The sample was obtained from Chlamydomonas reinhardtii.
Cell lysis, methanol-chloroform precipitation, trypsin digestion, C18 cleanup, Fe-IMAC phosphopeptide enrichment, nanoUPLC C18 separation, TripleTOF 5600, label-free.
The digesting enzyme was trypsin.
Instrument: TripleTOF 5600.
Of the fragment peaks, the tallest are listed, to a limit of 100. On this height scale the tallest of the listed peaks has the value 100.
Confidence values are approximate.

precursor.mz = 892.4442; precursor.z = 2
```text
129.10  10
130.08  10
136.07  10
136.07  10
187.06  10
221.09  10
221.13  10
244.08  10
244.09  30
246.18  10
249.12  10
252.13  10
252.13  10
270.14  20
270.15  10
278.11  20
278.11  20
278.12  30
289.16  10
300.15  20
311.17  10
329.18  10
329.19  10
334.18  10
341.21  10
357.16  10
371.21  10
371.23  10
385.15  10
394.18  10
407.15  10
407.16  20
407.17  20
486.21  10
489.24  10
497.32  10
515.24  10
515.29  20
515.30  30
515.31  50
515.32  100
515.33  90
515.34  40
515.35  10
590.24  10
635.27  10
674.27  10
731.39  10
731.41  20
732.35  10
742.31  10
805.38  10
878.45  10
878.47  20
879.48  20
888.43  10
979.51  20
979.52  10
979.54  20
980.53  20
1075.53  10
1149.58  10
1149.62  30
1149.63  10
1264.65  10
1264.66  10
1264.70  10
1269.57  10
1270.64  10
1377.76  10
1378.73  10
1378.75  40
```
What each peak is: y2 +VK = 246.18; y5 +PAT = 515.32; y7 +TD = 731.39; y8 +F = 878.45; y9 +T = 979.51; y11 +GL = 1149.62; y12 +D = 1264.65; b3 +YGG = 278.11; b4 +E = 407.16; b6 +LD = 635.27; b8 +GL = 805.38; b12 = 1269.57; y5-H2O = 497.32; b7-H2O = 674.27; PAT-H2O internal = 252.13; PAT internal = 270.14
Interpretation: YGGELDGLTFTDPATVK (99%)
PTMs: none
Molecular formula: C80H122N18O28
Theoretical neutral mass: 1782.8676 Da
Bonds covered: 9 of 16
Protein: Photosystem II CP47 reaction center protein (psbB, P37255)
Protein's organism: Chlamydomonas reinhardtii
Neutral mass: 1782.874 Da
Stretches of unproven order: Y1-G3, G7-L8, T11-D12, P13-T15, V16-K17